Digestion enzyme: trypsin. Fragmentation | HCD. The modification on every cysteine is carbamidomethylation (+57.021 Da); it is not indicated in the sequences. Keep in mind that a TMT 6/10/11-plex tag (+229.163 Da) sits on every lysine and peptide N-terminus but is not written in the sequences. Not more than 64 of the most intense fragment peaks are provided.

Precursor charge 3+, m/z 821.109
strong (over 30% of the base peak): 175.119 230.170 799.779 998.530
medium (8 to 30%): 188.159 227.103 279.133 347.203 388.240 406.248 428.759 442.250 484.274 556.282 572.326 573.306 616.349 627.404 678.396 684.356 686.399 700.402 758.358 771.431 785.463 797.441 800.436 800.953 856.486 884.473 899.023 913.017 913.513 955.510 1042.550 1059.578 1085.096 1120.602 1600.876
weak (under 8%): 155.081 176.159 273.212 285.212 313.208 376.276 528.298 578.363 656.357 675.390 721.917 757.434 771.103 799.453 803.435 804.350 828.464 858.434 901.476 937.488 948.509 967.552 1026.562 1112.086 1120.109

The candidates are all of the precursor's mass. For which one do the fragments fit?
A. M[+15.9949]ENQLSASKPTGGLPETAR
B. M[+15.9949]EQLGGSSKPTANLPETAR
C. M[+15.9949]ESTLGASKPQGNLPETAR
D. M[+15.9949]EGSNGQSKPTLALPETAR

A, which is M[+15.9949]ENQLSASKPTGGLPETAR. A count of matched b and y ions gives 11 for A, 7 for B, 5 for C and 4 for D.

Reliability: 99%
Peak identities: y1 = 175.119, y3 = 347.203, y5 = 573.306, y8 = 800.436, y9 = 901.476, y10 = 998.530, y11^2 = 678.396, y12^2 = 721.917, y13^2 = 757.434, y14 = 1600.876, y14^2 = 800.953, y5-NH3 = 556.282, y16-NH3^2 = 913.017, b2-CH4SO = 442.250, b4-CH4SO = 684.356, b5-CH4SO = 797.441, b6-CH4SO = 884.473, b7-CH4SO = 955.510, p-CH4SO^3 = 799.779, tag ion = 230.170, y16-NH3^2 isotope = 913.513